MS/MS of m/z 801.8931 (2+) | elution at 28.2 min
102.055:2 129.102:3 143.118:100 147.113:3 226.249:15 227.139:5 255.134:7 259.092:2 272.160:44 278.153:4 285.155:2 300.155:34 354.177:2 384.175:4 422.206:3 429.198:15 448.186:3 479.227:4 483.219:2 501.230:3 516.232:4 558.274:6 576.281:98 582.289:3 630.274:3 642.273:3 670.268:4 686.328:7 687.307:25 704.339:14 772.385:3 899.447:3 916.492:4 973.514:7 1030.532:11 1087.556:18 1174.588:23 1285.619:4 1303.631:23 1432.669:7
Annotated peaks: 102.055 [imm E], 129.102 [y(1)-H2O], 143.118 [a(1)], 147.113 [y(1)], 259.092 [EE internal], 272.160 [a(2)], 278.153 [y(2)], 285.155 [GGGL internal], 300.155 [b(2)], 422.206 [y(4)], 429.198 [b(3)], 479.227 [y(5)], 516.232 [b(4)], 558.274 [y(6)-H2O], 576.281 [y(6)], 630.274 [b(6)], 686.328 [y(7)-H2O], 704.339 [y(7)], 899.447 [b(9)], 916.492 [y(9)], 973.514 [y(10)], 1030.532 [y(11)], 1087.556 [y(12)], 1174.588 [y(13)], 1285.619 [y(14)-H2O], 1303.631 [y(14)], 1432.669 [y(15)]
Top candidate: (+57.02)-LEESGGGLVQPGGSMK [0.70]; LE(+57.02)ESGGGLVQPGGSMK [0.10]
Positional isomers that this scan does not fully resolve.
Neutral mass: 1601.772 Da

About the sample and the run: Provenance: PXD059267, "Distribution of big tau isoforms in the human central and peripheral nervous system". The biological material was derived from Homo sapiens. Protein digestion was performed with trypsin. Instrument and fragmentation method: Orbitrap Exploris 480, HCD.